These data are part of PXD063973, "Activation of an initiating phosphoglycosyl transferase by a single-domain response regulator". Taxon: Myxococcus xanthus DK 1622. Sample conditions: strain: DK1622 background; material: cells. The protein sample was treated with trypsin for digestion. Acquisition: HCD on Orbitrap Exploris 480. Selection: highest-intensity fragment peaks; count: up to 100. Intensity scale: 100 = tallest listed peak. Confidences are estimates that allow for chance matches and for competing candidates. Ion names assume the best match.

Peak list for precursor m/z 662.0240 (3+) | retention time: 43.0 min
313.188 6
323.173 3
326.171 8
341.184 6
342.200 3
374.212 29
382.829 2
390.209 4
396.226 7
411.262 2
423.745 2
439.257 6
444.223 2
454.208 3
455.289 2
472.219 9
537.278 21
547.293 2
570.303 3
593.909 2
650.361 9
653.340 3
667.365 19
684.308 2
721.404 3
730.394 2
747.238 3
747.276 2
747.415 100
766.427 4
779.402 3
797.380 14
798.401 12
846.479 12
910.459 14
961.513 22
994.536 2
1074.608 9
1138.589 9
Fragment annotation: 313.19 [a4] | 323.17 [b4-H2O] | 326.17 [int(PDL)] | 341.18 [b4] | 342.20 [int(DLI)] | 374.21 [y6++] | 390.21 [y3] | 423.75 [y7++] | 439.26 [int(PDLI)] | 454.21 [b5-H2O] | 455.29 [int(DLII)] | 472.22 [b5] | 537.28 [y4] | 650.36 [y5] | 667.37 [int(PDLIID)] | 684.31 [b7] | 730.39 [y6-NH3] | 747.42 [y6] | 797.38 [b8] | 846.48 [y7] | 910.46 [b9] | 961.51 [y8] | 1074.61 [y9] | 1138.59 [b11]
Potential peptides:
1. SGPVMPDLIIDVPLFSQR, probability 99%
PTMs: none
Chemical formula: C90H146N22O26S
Matched intensity: 86%
Cleavages seen: 11 of 17
Protein match: Immunity MXAN-0049 protein domain-containing protein (MXAN_2099, Q1DAJ6)
Taxon: Myxococcus xanthus
Measured neutral mass: 1983.050 Da